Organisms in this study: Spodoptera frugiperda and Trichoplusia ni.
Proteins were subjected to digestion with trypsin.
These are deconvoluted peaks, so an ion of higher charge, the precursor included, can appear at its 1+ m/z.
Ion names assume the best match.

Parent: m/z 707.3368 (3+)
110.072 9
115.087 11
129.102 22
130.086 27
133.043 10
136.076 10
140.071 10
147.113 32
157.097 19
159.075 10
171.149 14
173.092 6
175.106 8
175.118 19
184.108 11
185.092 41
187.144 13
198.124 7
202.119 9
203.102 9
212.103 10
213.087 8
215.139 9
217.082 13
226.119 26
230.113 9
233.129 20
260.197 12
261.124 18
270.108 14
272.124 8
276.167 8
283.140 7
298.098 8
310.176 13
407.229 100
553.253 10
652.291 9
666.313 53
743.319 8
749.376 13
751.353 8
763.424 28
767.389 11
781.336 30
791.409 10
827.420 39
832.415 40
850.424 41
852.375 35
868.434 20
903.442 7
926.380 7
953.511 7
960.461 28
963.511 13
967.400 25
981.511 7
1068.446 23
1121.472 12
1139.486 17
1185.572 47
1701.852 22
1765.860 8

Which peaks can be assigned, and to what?
147.113  y1 +K
310.176  y2 +Y
407.229  y3 +P
781.336  y7
852.375  y8 +A
967.400  y9 +D
1068.446  y10 +T
1139.486  y11 +A
553.253  b5
767.389  b7 +LT
868.434  b8 +T
981.511  b9 +I
129.102  y1-H2O
130.086  y1-NH3
1121.472  y11-H2O
749.376  b7-H2O
850.424  b8-H2O
963.511  b9-H2O
171.149  a2
953.511  a9
173.092  int(AT)
175.106  int(TT-CO)
185.092  int(DP-CO)
187.144  int(LT-CO)
203.102  int(TT)
213.087  int(DP)
215.139  int(LT)
217.082  int(TD)
233.129  int(PY-CO)
261.124  int(PY)
298.098  int(C[Carbamidomethyl]H)
110.072  imm. H
133.043  imm. C(cam)
136.076  imm. Y

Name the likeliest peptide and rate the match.
#1 VVC[Carbamidomethyl]HGLTTIATDADGSDPYK - 99%

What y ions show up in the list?
y1, y2, y3, y7, y8, y9, y10 and y11.

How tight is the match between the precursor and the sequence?
Error -0.3 ppm vs. calculated m/z 707.3370.

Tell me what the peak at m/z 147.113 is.
m/z 147.113 is assigned as y1, that is, the last residue (K), charge 1+.